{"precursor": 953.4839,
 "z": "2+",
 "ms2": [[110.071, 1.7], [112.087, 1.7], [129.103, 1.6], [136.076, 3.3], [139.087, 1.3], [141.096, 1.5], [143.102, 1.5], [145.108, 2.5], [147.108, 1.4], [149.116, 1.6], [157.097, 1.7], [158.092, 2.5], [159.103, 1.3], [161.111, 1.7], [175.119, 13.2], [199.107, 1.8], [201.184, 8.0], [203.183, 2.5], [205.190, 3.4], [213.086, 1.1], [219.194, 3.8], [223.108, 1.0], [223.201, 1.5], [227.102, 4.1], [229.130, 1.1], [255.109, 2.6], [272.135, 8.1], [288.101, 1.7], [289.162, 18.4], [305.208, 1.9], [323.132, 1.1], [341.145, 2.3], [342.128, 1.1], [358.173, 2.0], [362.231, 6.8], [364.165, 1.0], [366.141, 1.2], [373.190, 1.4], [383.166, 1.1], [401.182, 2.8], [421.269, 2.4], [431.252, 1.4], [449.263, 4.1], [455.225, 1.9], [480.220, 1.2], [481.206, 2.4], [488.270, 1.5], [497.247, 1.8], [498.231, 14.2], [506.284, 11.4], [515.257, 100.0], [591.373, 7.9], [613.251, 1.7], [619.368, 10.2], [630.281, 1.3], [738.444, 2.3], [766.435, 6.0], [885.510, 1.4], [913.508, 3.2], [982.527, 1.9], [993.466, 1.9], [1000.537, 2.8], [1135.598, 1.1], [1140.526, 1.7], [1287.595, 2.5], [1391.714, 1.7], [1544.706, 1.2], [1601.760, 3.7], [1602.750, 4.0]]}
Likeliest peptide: (itraq8)-GSGIFFSYIDPENR, 0.99
Chemical formula: C80[13C]7H128N21[15N]O26 | Calculated mass: 1904.9575 Da | Mass error: -2.2 ppm | Matched intensity: 79% | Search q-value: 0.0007 | Protein: Prolyl 4-hydroxylase alpha subunit domain-containing protein (PHATRDRAFT_42426, B7FR90) | Residues: 389-402 | Protein's organism: Phaeodactylum tricornutum | Precursor neutral mass: 1904.953 Da | Residues the ladder does not order: Y8-I9, P11-E12
Explained peaks:
Imm-R-NH3 112.087
Imm-Y 136.076
y(1)-NH3 158.092
y(1) 175.119
internal-PE-CO 199.107
internal-DP 213.086
internal-PE 227.102
y(2)-NH3 272.135
y(2) 289.162
internal-PEN-H2O 323.132
internal-PEN 341.145
internal-DPE 342.128
b(1) 362.231
y(3)-NH3 401.182
a(2) 421.269
b(2)-H2O 431.252
b(2) 449.263
b(3)-H2O 488.270
y(4)-H2O 497.247
y(4)-NH3 498.231
b(3) 506.284
y(4) 515.257
a(4) 591.373
y(5)-NH3 613.251
b(4) 619.368
y(5) 630.281
a(5) 738.444
b(5) 766.435
a(6) 885.510
b(6) 913.508
b(7)-H2O 982.527
y(8) 993.466
b(7) 1000.537
y(9) 1140.526
y(10) 1287.595
b(10) 1391.714

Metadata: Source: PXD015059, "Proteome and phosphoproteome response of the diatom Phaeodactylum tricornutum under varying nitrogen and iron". The sample originates from Phaeodactylum tricornutum. Conditions of this sample: material: cells. The protease here was trypsin. Instrument of acquisition: LTQ Orbitrap Velos.